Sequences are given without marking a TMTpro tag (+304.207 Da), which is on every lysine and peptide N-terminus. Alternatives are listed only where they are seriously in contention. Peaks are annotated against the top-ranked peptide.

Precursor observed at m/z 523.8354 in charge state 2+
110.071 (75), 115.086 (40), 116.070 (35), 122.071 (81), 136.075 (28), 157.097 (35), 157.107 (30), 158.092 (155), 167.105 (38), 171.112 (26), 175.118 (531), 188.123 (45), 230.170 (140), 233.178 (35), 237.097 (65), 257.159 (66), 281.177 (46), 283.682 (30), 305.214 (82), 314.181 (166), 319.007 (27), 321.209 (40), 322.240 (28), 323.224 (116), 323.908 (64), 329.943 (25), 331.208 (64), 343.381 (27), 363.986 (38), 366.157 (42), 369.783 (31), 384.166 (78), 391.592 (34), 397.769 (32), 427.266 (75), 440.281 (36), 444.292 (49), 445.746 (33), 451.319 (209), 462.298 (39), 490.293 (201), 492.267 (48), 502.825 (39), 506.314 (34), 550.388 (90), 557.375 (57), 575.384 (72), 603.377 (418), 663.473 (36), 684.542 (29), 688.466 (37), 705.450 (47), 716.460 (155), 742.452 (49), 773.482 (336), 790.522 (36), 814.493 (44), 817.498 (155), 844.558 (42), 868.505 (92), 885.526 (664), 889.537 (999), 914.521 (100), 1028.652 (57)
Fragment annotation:
m/z 157.11: y1-H2O
m/z 158.09: y1-NH3
m/z 175.12: y1
m/z 257.16: y2-NH3
m/z 305.21: whole tag
m/z 314.18: y3-NH3
m/z 331.21: y3
m/z 427.27: y4-NH3
m/z 444.29: y4
m/z 462.30: a2
m/z 490.29: b2
m/z 557.38: y5
m/z 575.38: a3
m/z 603.38: b3
m/z 688.47: a4
m/z 716.46: b4
m/z 773.48: b5
Possible sequences:
  GQLIGVR, good, 95%
Calculated mass: 1045.6569 Da
Error: -0.6 ppm
Matched intensity: 38%
Backbone bonds with an ion: 5 of 6
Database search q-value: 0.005
Protein: Nebulin-related-anchoring protein (Nrap, Q80XB4)
Protein positions: 1314-1320

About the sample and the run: This one is from Mus musculus. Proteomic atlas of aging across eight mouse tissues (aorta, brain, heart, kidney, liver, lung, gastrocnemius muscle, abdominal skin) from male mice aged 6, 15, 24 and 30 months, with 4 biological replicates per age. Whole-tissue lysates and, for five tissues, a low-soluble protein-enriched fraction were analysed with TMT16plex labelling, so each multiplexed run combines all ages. Sample details: strain: C57BL/6J; genotype: wild type; mixed in run: ages 6, 15, 24 and 30 months. Proteins were subjected to digestion with trypsin. Data acquired on Orbitrap Fusion Lumos.